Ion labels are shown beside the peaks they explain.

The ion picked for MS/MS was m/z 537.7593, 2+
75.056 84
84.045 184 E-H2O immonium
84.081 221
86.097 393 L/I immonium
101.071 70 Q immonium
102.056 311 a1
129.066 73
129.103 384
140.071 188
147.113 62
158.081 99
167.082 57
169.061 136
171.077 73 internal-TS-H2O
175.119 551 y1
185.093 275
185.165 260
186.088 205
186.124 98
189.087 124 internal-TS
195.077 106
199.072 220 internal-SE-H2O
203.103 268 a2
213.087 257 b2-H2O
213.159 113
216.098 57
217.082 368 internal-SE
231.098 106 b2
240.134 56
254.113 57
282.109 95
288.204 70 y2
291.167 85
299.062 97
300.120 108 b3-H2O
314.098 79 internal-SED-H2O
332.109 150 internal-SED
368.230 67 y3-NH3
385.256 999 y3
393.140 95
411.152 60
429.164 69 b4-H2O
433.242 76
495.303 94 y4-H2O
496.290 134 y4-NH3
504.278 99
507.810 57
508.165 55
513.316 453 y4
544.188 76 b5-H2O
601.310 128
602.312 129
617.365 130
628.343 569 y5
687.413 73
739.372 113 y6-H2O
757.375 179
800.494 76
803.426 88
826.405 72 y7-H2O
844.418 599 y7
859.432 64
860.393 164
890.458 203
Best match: ETSEDQPIR
Match confidence: 0.99
Alternatives: n/a
Modifications: none
Elemental formula: C43H71N13O19
Calculated monoisotopic mass: 1073.4989 Da
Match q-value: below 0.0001
Measured neutral mass: 1073.504 Da
Residues the ladder does not order: E1-T2, S3-E4

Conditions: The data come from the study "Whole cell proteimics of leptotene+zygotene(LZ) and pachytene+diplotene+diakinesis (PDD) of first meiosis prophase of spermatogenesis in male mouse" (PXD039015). Material from Mus musculus was analysed. Protease for the digest: trypsin. Mass spectrometer: Q Exactive Plus. Fragmentation method: HCD.